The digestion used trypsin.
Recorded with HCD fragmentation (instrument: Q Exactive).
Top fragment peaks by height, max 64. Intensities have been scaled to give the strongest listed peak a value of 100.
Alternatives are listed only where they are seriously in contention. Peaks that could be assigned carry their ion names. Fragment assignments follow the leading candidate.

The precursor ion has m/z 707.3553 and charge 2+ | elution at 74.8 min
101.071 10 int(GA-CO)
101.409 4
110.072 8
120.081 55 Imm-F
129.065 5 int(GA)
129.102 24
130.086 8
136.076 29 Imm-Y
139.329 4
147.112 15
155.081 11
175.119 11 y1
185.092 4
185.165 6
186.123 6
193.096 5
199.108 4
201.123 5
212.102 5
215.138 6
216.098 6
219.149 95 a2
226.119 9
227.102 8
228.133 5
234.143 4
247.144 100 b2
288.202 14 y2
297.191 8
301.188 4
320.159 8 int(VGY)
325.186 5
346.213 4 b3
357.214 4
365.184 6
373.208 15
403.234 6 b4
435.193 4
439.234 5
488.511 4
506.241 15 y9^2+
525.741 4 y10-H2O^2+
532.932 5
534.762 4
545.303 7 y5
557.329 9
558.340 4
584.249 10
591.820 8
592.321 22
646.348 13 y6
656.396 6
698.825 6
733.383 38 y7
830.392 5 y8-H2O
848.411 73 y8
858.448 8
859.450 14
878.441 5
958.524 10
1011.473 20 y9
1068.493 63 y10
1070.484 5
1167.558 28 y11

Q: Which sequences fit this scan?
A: VFVGYN(+0.98)STGAELR
How sure: 0.99
Also possible: none close

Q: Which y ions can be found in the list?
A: y1, y2, y5, y6, y7, y8, y9, y10 and y11.

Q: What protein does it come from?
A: Synaptotagmin-1 (Syt1, P46096), residues 376 to 388.

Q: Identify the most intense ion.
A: The ion b2 gives the peak at m/z 247.144; it corresponds to the first 2 residues (VF), charge 1+.